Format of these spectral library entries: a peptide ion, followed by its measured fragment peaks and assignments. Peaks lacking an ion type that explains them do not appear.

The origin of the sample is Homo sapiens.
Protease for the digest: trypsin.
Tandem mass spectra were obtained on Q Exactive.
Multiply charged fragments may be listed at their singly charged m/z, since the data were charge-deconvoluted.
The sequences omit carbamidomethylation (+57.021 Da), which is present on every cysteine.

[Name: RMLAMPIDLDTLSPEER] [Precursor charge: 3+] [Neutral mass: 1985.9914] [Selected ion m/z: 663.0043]
#Peak m/z  INTENSITY [%]  Annotation
326.171  22  int(PID)
530.255  43  y4
603.311  100  b5
617.291  84  y5
730.369  23  y6
796.414  6  b7-NH3
813.445  9  b7
831.416  20  y7
928.470  59  b8
946.442  35  y8
//
Certainty: 99%